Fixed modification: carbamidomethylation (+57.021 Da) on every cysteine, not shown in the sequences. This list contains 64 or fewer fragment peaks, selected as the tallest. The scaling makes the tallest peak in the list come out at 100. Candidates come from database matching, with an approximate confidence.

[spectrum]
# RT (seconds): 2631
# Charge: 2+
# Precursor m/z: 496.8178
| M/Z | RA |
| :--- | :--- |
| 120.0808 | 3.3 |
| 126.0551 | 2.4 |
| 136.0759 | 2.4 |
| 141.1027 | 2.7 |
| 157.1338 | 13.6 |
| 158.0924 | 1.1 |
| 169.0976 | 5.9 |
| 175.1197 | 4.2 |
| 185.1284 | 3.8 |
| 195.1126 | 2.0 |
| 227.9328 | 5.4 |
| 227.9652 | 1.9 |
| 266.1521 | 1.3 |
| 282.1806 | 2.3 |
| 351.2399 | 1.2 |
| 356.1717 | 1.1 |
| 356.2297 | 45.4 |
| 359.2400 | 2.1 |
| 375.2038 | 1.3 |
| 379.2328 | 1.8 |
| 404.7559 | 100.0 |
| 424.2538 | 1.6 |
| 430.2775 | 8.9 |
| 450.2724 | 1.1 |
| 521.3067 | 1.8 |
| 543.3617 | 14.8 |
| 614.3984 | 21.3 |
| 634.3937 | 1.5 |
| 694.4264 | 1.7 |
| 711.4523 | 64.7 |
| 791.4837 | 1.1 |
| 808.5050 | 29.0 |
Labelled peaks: y1 +R = 175.1197 | y3 +AL = 359.2400 | y4 +A = 430.2775 | y5 +L = 543.3617 | y6 +A = 614.3984 | y7 +P = 711.4523 | y7++ = 356.2297 | y8 +P = 808.5050 | y8++ = 404.7559 | b2 +AL = 185.1284 | b3 +P = 282.1806 | b4 +P = 379.2328 | b5 +A = 450.2724 | b7 +LA = 634.3937 | y1-NH3 = 158.0924 | y7-NH3 = 694.4264 | y8-NH3 = 791.4837 | a2 = 157.1338 | a4 = 351.2399 | PA-CO internal = 141.1027 | PA internal = 169.0976 | PP internal = 195.1126 | PPA internal = 266.1521 | PALAA internal = 424.2538 | PPALAA internal = 521.3067
Ranked matches: {"ALPPALAALR": "almost certain, 99%"}
Formula: C46H81N13O11 | Calculated monoisotopic mass: 991.6179 Da | Error: +3.2 ppm | Explained intensity: 95% | Backbone bonds with an ion: 7 of 9 | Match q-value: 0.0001 | Protein match: Geranylgeranyl transferase type-2 subunit alpha (Rabggta, Q9JHK4) | Residues: 477-486 | Protein's organism: Mus musculus | Observed mass: 991.621 Da

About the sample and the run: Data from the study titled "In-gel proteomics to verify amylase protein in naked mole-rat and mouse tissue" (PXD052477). Organisms in this study: Mus musculus and Heterocephalus glaber. Conditions of this sample: extract: in-gel tryptic digest. Proteolysis was carried out with trypsin. Fragment spectra were generated by HCD and measured on Orbitrap Exploris 480.